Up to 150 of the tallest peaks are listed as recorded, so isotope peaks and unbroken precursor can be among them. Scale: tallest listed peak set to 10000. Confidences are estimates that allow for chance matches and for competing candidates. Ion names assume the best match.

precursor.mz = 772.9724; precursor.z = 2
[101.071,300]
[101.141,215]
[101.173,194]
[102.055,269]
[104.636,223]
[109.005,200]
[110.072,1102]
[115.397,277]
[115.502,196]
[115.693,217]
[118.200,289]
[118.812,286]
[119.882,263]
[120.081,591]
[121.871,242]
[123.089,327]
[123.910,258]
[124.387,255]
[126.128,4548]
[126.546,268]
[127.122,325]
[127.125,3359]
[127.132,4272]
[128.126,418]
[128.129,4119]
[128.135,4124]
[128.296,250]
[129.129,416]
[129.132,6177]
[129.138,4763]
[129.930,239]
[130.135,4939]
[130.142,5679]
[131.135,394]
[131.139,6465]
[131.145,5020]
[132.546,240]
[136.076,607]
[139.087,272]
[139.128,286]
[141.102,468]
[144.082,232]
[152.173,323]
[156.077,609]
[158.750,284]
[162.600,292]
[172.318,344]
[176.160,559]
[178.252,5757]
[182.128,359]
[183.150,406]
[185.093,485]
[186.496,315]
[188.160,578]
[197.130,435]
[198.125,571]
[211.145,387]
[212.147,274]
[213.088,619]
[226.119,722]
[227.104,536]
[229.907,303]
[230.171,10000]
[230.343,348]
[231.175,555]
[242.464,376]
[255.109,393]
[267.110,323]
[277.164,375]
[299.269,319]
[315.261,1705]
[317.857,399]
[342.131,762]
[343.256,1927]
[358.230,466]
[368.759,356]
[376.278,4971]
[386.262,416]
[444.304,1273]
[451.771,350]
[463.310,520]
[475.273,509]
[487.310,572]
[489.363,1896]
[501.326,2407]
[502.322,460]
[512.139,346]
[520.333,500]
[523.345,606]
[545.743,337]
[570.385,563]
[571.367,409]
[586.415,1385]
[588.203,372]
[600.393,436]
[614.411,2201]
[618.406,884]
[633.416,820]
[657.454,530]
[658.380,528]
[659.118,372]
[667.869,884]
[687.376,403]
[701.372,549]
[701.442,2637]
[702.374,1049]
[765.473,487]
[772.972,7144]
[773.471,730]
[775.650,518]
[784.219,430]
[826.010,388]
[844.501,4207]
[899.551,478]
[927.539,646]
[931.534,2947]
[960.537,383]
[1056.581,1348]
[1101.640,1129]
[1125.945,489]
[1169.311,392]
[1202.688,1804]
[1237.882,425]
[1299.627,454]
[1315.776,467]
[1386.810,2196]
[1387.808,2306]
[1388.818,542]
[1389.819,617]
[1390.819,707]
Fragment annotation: 376.278 [y1 +K(tmt)], 489.363 [y2 +L], 618.406 [y3 +E], 844.501 [y5 +PE], 931.534 [y6 +S], 1101.640 [y8 +GI], 1202.688 [y9 +T], 343.256 [b1 +(tmt)-L], 444.304 [b2 +T], 501.326 [b3 +G], 614.411 [b4 +I], 701.442 [b5 +S], 927.539 [b7 +PE], 1056.581 [b8 +E], 600.393 [y3-H2O], 315.261 [a1], 586.415 [a4], 772.972 [parent++], 102.055 [imm(E)], 230.171 [intact tag], 126.128 [reporter], 127.122 [reporter], 127.125 [reporter], 127.132 [reporter], 128.126 [reporter], 128.129 [reporter], 128.135 [reporter], 129.129 [reporter], 129.132 [reporter], 129.138 [reporter], 130.135 [reporter], 130.142 [reporter], 131.135 [reporter], 131.139 [reporter], 131.145 [reporter], 231.175 [intact tag M+1], 773.471 [parent++ M+1]
Possible identities:
#1 (tmt)-LTGISPEELK(tmt) (almost certain, 99%)
Modifications: a TMT 6/10/11-plex tag on the N-terminus and a TMT 6/10/11-plex tag on K10
Chemical formula: C64[13C]8H123N13[15N]2O21
Explained intensity: 69%
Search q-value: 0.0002
From protein: 3'-5' exonuclease DinG (dinG, B8FZZ1)
Residues: 57-66
Order taken from the database: P6-E7

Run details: The biological material was derived from Desulfitobacterium hafniense DCB-2. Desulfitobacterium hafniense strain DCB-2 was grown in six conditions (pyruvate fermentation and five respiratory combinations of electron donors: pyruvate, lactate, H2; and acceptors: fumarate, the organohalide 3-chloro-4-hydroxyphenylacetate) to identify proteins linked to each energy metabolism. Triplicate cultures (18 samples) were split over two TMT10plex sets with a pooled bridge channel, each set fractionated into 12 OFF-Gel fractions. Recorded for this sample: strain: DCB-2; material: cells; extract: OFF-Gel peptide fraction; fraction: 02. Enzyme: trypsin. Acquisition details: instrument Orbitrap Fusion Lumos, fragmentation HCD.